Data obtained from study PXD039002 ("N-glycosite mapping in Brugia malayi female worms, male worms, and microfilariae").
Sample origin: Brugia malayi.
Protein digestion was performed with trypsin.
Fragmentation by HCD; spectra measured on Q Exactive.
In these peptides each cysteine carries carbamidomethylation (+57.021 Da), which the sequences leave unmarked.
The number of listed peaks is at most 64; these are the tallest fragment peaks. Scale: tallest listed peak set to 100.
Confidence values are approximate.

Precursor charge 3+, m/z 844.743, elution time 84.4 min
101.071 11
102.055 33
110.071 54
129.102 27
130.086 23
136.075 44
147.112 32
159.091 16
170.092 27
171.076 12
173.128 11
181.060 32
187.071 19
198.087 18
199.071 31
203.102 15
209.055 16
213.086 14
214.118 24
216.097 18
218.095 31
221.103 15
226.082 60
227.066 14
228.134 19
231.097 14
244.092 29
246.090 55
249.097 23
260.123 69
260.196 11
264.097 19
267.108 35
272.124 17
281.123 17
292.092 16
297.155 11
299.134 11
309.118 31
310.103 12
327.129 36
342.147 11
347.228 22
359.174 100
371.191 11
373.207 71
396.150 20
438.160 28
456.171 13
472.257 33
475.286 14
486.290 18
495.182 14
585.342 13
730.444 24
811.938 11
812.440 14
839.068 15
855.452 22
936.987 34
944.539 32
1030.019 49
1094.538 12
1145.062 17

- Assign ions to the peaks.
  101.07 = Q immonium, 102.06 = a1, 110.07 = H immonium, 129.10 = y1-H2O, 130.09 = y1-NH3, 136.08 = Y immonium, 147.11 = y1, 216.10 = a2, 226.08 = b2-H2O, 227.07 = b2-NH3, 244.09 = b2, 260.20 = y2, 272.12 = internal VN[Deamidated]G, 327.13 = b3-H2O, 347.23 = y3, 371.19 = internal VN[Deamidated]GV, 396.15 = internal EHE, 456.17 = b4-H2O, 475.29 = y4, 730.44 = y7, 811.94 = y15(2+), 812.44 = y15(2+) isotope, 839.07 = p-NH3(3+), 855.45 = y16(2+), 936.99 = y17(2+), 944.54 = y9, 1030.02 = y19(2+), 1094.54 = y20(2+), 1145.06 = y21(2+)

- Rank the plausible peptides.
  ENTEGEYSGIEHEIVN[Deamidated]GVVQSIK
Estimated probability: 98%

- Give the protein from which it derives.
  Isocitrate dehydrogenase [NAD] subunit, mitochondrial (bma-idha-1, A0A0K0IYX3), residues 141 to 163.

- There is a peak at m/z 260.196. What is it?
  For m/z 260.196, the assignment is y2: the last 2 residues (IK), charge 1+.